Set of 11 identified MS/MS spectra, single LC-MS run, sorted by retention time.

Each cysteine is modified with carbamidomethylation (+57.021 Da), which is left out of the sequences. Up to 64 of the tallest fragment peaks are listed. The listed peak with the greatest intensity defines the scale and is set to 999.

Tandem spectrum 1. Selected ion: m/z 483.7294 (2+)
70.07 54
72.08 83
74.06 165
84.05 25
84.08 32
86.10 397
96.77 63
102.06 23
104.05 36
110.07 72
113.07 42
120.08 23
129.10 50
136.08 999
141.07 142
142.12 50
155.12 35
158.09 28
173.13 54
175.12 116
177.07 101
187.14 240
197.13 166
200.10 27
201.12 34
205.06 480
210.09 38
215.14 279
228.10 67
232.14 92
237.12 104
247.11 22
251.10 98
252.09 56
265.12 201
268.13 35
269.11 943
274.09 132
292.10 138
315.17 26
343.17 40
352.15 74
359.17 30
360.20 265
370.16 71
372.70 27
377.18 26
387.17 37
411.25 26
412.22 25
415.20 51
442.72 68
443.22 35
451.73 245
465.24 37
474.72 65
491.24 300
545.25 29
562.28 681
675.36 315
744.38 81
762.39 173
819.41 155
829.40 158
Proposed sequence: M(ox)GSIAMQGR
Probability correct: 0.99
Annotated peaks:
175.12 y1
232.14 y2
360.20 y3
491.24 y4
562.28 y5
675.36 y6
762.39 y7
819.41 y8
205.06 b2
292.10 b3
158.09 y1-NH3
343.17 y3-NH3
545.25 y5-NH3
744.38 y7-H2O
372.70 y7-H2O^2
141.07 b2-CH4SO
228.10 b3-CH4SO
274.09 b3-H2O
387.17 b4-H2O
412.22 b5-CH4SO
177.07 a2
451.73 parent-CH4SO^2
474.72 parent-H2O^2
173.13 int(SI-CO)
201.12 int(SI)
84.05 imm Q-NH3
86.10 imm L/I
104.05 imm M

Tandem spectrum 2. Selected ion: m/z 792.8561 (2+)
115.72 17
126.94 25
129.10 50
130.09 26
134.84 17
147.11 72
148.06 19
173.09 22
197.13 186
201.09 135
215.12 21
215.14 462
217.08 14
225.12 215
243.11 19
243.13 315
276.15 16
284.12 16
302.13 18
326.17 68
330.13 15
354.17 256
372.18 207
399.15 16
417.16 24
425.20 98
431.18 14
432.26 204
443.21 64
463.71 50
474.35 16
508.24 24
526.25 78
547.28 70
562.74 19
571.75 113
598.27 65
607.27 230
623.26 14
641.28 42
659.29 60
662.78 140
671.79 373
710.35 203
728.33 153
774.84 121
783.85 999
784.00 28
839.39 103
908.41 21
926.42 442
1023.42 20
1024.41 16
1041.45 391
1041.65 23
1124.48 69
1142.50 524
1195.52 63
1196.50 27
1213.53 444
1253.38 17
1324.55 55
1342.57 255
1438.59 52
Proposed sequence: ELEATDSEYDREK
Probability correct: 0.99
Annotated peaks:
147.11 y1
276.15 y2
432.26 y3
547.28 y4
710.35 y5
839.39 y6
926.42 y7
463.71 y7^2
1041.45 y8
1142.50 y9
571.75 y9^2
1213.53 y10
607.27 y10^2
1342.57 y11
671.79 y11^2
728.33 y12^2
243.13 b2
372.18 b3
443.21 b4
659.29 b6
1438.59 b12
129.10 y1-H2O
130.09 y1-NH3
908.41 y7-H2O
1024.41 y8-NH3
1124.48 y9-H2O
562.74 y9-H2O^2
1195.52 y10-H2O
1196.50 y10-NH3
598.27 y10-H2O^2
662.78 y11-H2O^2
225.12 b2-H2O
354.17 b3-H2O
425.20 b4-H2O
526.25 b5-H2O
641.28 b6-H2O
215.14 a2
783.85 parent-H2O^2
173.09 int(AT)
201.09 int(EA)
217.08 int(TD)
284.12 int(EAT-H2O)
302.13 int(EAT)
417.16 int(EATD)

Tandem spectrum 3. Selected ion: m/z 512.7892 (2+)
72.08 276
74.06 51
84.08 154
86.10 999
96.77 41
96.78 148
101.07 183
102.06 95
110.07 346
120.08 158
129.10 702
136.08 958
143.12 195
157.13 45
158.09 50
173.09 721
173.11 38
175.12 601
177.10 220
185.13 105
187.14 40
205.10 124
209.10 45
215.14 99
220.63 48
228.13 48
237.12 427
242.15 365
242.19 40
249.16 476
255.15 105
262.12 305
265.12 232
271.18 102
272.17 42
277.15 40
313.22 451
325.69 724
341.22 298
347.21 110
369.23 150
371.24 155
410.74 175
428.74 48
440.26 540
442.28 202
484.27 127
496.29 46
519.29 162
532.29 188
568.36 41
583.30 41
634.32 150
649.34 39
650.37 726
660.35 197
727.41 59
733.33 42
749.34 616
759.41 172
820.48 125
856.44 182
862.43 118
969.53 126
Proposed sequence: GFGIHAAPVR
Probability correct: 0.98
Annotated peaks:
175.12 y1
371.24 y3
442.28 y4
650.37 y6
325.69 y6^2
820.48 y8
410.74 y8^2
484.27 y9^2
205.10 b2
262.12 b3
583.30 b6
158.09 y1-NH3
496.29 y5-NH3
177.10 a2
72.08 imm V
86.10 imm L/I
110.07 imm H
120.08 imm F

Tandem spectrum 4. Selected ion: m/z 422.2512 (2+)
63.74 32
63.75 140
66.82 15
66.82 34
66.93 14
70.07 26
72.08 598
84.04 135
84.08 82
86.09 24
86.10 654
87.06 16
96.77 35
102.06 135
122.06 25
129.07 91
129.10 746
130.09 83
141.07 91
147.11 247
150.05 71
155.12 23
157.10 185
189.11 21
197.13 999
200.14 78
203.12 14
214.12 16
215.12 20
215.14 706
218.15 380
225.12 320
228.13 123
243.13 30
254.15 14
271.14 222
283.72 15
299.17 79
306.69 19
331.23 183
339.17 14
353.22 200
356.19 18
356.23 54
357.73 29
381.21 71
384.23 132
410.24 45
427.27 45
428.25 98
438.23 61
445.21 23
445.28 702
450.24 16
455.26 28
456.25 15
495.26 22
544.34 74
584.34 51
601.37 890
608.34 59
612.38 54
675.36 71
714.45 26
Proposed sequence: ELGVNLAK
Probability correct: 0.99
Annotated peaks:
147.11 y1
218.15 y2
331.23 y3
445.28 y4
544.34 y5
601.37 y6
714.45 y7
357.73 y7^2
243.13 b2
129.10 y1-H2O
130.09 y1-NH3
200.14 y2-H2O
427.27 y4-H2O
428.25 y4-NH3
584.34 y6-NH3
225.12 b2-H2O
381.21 b4-H2O
495.26 b5-H2O
608.34 b6-H2O
102.06 a1
215.14 a2
157.10 int(GV)
214.12 int(VN)
228.13 int(NL)
271.14 int(GVN)
299.17 int(NLA)
384.23 int(LGVN)
72.08 imm V
84.04 imm E-H2O
84.08 imm K-NH3
86.10 imm L/I
87.06 imm N

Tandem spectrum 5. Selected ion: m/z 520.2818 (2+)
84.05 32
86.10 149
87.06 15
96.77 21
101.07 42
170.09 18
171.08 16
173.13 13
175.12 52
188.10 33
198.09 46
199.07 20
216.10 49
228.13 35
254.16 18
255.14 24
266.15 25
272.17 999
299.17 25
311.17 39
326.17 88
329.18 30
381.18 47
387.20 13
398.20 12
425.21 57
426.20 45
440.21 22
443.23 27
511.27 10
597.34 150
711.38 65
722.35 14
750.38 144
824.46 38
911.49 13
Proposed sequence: QSINPLDPR
Probability correct: 0.99
Annotated peaks:
175.12 y1
272.17 y2
387.20 y3
597.34 y5
299.17 y5^2
711.38 y6
824.46 y7
911.49 y8
216.10 b2
329.18 b3
443.23 b4
254.16 y2-H2O
255.14 y2-NH3
198.09 b2-H2O
199.07 b2-NH3
311.17 b3-H2O
425.21 b4-H2O
426.20 b4-NH3
750.38 b7-H2O
101.07 a1
188.10 a2
228.13 int(IN)
326.17 int(PLD)
440.21 int(NPLD)
84.05 imm Q-NH3
86.10 imm L/I
87.06 imm N

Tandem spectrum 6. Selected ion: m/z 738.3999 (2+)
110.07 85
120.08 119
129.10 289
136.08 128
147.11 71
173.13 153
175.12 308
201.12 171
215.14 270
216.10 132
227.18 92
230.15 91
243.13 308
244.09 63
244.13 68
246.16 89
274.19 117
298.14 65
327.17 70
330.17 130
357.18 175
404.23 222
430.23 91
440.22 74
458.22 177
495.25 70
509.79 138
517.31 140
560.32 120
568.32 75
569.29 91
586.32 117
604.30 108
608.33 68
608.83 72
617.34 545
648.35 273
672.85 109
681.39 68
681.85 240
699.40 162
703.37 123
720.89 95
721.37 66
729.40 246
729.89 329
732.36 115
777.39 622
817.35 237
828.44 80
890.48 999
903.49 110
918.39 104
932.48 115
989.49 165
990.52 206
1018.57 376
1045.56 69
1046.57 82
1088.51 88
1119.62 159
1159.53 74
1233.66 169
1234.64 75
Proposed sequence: LENTKLEMLGTAR
Probability correct: 0.99
Annotated peaks:
175.12 y1
246.16 y2
404.23 y4
517.31 y5
648.35 y6
777.39 y7
890.48 y8
1018.57 y9
509.79 y9^2
1119.62 y10
1233.66 y11
617.34 y11^2
681.85 y12^2
243.13 b2
357.18 b3
458.22 b4
586.32 b5
699.40 b6
828.44 b7
608.33 y11-H2O^2
608.83 y11-NH3^2
672.85 y12-H2O^2
440.22 b4-H2O
568.32 b5-H2O
569.29 b5-NH3
681.39 b6-H2O
215.14 a2
430.23 a4
729.40 parent-H2O^2
729.89 parent-NH3^2
216.10 int(NT)
230.15 int(TK)
244.09 int(EN)

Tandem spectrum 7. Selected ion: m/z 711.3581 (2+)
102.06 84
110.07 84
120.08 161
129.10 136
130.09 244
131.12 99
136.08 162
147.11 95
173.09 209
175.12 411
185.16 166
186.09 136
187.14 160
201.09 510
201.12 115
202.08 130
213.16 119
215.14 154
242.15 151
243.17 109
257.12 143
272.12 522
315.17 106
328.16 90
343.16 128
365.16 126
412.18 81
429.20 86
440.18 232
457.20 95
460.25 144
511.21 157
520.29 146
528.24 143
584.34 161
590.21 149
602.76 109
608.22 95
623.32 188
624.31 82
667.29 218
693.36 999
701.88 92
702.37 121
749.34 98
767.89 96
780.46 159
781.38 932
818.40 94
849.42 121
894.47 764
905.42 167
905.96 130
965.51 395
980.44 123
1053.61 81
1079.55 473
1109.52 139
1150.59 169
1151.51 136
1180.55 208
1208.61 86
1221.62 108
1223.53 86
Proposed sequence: AEAANALASYGVER
Probability correct: 0.99
Annotated peaks:
175.12 y1
460.25 y4
623.32 y5
781.38 y7
894.47 y8
965.51 y9
1079.55 y10
1150.59 y11
1221.62 y12
201.09 b2
272.12 b3
343.16 b4
457.20 b5
528.24 b6
440.18 b5-NH3
511.21 b6-NH3
624.31 b7-NH3
173.09 a2
315.17 a4
186.09 int(AN)
257.12 int(AAN)
102.06 imm E
136.08 imm Y

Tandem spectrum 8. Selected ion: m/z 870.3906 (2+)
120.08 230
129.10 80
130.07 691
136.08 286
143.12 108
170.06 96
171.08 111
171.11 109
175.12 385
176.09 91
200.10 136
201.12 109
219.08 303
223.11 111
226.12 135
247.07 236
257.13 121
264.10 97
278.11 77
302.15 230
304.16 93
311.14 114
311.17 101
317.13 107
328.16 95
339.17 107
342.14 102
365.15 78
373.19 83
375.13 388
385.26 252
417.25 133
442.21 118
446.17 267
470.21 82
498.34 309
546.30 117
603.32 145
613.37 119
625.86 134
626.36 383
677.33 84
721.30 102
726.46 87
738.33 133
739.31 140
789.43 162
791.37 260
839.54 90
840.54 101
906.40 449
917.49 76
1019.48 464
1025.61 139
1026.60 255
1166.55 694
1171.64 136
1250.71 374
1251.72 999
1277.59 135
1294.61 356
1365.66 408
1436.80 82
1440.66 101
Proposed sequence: DMQAQFLDNMELER
Probability correct: 0.99
Annotated peaks:
175.12 y1
304.16 y2
417.25 y3
677.33 y5
791.37 y6
906.40 y7
1019.48 y8
1166.55 y9
1294.61 y10
1365.66 y11
247.07 b2
375.13 b3
446.17 b4
721.30 b6
1277.59 y10-NH3
219.08 a2
328.16 int(QAQ)
120.08 imm F

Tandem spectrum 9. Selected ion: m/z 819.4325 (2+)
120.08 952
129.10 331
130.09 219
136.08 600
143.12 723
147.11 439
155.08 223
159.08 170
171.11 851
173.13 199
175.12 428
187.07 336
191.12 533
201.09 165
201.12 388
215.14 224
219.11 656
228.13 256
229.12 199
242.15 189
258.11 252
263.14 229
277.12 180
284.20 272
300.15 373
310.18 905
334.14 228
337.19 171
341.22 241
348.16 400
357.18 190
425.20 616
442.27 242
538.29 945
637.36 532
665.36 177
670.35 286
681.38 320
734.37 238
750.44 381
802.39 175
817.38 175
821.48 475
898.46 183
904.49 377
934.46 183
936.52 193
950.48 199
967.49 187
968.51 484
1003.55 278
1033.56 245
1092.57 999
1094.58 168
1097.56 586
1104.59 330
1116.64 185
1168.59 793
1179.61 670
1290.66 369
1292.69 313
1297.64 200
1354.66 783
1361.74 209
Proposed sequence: GLLGEAEM(ox)ALVLDYK
Probability correct: 0.99
Annotated peaks:
147.11 y1
310.18 y2
425.20 y3
538.29 y4
637.36 y5
750.44 y6
821.48 y7
968.51 y8
1097.56 y9
1168.59 y10
1297.64 y11
1354.66 y12
734.37 y13^2
171.11 b2
284.20 b3
341.22 b4
670.35 b7
817.38 b8
129.10 y1-H2O
130.09 y1-NH3
1033.56 y9-CH4SO
1104.59 y10-CH4SO
1290.66 y12-CH4SO
143.12 a2
159.08 int(GE-CO)
187.07 int(GE)
201.09 int(EA)
201.12 int(LD-CO)
229.12 int(LD)
258.11 int(GEA)
300.15 int(LGE)
136.08 imm Y

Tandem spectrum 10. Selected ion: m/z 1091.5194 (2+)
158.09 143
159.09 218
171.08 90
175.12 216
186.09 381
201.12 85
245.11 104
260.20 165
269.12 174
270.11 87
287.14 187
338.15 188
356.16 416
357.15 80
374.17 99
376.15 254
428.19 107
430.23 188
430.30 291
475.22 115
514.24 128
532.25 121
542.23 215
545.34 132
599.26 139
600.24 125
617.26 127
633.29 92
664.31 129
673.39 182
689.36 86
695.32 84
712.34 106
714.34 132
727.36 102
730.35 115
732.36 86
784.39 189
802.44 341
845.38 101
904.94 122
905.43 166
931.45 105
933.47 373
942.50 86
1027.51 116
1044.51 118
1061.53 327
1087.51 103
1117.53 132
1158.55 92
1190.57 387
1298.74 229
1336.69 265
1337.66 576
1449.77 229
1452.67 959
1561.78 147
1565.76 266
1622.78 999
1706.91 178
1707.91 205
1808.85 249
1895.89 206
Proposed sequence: NATSWGIDFEQMEQDGLLK
Probability correct: 0.90
Annotated peaks:
260.20 y2
430.30 y4
673.39 y6
802.44 y7
933.47 y8
1061.53 y9
1190.57 y10
1452.67 y12
1565.76 y13
1622.78 y14
1808.85 y15
904.94 y15^2
1895.89 y16
186.09 b2
287.14 b3
374.17 b4
617.26 b6
730.35 b7
845.38 b8
1044.51 y9-NH3
269.12 b3-H2O
270.11 b3-NH3
356.16 b4-H2O
542.23 b5-H2O
599.26 b6-H2O
600.24 b6-NH3
712.34 b7-H2O
158.09 a2
159.09 imm W
905.43 y15^2 13C

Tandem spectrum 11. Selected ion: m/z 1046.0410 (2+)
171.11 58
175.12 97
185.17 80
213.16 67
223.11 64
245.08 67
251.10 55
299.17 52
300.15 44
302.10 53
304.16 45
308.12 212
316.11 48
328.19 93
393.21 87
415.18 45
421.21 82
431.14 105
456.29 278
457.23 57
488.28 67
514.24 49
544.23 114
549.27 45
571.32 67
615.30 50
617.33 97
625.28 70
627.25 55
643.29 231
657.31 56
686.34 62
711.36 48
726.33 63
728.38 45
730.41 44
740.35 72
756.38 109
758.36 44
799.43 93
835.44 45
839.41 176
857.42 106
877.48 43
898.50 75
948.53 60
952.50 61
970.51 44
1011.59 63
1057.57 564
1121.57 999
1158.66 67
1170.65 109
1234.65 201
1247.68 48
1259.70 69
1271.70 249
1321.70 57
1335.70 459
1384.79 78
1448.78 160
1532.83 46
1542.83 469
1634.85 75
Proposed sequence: VLDEGEITLPM(ox)FIEAIER
Probability correct: 0.99
Annotated peaks:
175.12 y1
304.16 y2
488.28 y4
617.33 y5
730.41 y6
877.48 y7
1121.57 y9
1234.65 y10
1335.70 y11
1448.78 y12
1634.85 y14
213.16 b2
328.19 b3
457.23 b4
643.29 b6
756.38 b7
857.42 b8
970.51 b9
1057.57 y9-CH4SO
1170.65 y10-CH4SO
1271.70 y11-CH4SO
1384.79 y12-CH4SO
625.28 b6-H2O
839.41 b8-H2O
952.50 b9-H2O
185.17 a2
615.30 a6
728.38 a7
245.08 int(DE)
300.15 int(GEI)
302.10 int(DEG)
316.11 int(EGE)
415.18 int(LDEG)
431.14 int(DEGE)

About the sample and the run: Cleavage enzyme: trypsin. The measurements used Q Exactive as the mass spectrometer and HCD for fragmentation.